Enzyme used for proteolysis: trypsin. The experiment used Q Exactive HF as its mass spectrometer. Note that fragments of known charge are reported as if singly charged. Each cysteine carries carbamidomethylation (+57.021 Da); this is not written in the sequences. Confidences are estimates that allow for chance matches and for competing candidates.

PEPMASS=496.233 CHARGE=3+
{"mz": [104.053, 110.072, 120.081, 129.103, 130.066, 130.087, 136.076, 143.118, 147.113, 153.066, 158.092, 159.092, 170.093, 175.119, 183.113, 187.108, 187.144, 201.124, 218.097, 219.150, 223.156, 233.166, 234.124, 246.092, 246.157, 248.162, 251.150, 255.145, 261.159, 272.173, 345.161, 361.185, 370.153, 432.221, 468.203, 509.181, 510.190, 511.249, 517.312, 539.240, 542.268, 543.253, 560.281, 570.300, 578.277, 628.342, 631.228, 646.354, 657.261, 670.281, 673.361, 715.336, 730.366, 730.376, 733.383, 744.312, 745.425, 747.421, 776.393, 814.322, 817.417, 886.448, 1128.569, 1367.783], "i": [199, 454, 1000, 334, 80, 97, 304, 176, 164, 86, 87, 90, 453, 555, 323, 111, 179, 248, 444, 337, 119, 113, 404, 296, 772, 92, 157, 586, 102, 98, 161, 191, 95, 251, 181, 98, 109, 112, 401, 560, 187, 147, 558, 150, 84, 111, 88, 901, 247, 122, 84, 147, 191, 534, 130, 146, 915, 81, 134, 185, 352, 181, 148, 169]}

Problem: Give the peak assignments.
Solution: {"175.119": "y1", "246.157": "y2", "361.185": "y3", "432.221": "y4", "560.281": "y5", "673.361": "y6", "730.376": "y7", "817.417": "y8", "251.150": "b2", "468.203": "b4", "539.240": "b5", "670.281": "b6", "158.092": "y1-NH3", "542.268": "y5-H2O", "543.253": "y5-NH3", "370.153": "b7-H2O++", "223.156": "a2", "511.249": "a5", "104.053": "imm. M", "110.072": "imm. H"}

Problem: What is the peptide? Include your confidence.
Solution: HIGCAMSGLQADAR
Posterior probability: 99%

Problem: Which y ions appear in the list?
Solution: y1, y2, y3, y4, y5, y6, y7 and y8.

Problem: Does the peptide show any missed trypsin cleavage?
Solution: The peptide contains none.